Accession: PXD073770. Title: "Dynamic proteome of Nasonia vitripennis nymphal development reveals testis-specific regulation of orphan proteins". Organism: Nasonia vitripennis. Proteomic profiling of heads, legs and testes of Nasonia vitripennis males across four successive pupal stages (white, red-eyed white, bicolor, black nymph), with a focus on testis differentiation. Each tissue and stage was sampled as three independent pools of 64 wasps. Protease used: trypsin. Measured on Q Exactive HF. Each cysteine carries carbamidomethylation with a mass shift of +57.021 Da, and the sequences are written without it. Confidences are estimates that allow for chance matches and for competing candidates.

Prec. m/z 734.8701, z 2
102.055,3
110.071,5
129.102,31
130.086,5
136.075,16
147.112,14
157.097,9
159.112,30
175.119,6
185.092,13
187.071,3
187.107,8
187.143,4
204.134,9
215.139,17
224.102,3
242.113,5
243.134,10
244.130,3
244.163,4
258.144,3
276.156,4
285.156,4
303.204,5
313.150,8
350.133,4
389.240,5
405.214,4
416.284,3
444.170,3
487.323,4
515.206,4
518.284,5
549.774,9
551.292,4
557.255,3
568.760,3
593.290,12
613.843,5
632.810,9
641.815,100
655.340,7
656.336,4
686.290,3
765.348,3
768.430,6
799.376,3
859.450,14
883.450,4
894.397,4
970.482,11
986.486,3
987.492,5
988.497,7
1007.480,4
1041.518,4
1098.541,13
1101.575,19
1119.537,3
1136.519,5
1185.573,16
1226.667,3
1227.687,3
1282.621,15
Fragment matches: 147.112 is y1; 276.156 is y2; 389.240 is y3; 518.284 is y4; 655.340 is y5; 768.430 is y6; 883.450 is y7; 970.482 is y8; 1041.518 is y9; 1098.541 is y10; 549.774 is y10 2+; 1185.573 is y11; 593.290 is y11 2+; 1282.621 is y12; 641.815 is y12 2+; 187.107 is b2; 129.102 is y1-H2O; 130.086 is y1-NH3; 258.144 is y2-H2O; 632.810 is y12-H2O 2+; 159.112 is a2; 157.097 is PS-CO internal; 185.092 is PS internal; 215.139 is EL-CO internal; 224.102 is PSG-H2O internal; 242.113 is PSG internal; 243.134 is EL internal; 313.150 is PSGA internal; 515.206 is PSGASD internal; 102.055 is imm E; 110.071 is imm H
Matches:
- SVPSGASDLHELEK, probability 99%
Formula: C62H101N17O24; Monoisotopic mass: 1467.7205 Da; Precursor mass error: +3.5 ppm; Share of listed intensity explained: 69%; Cleavages seen: 12 of 13; Neutral mass: 1467.726 Da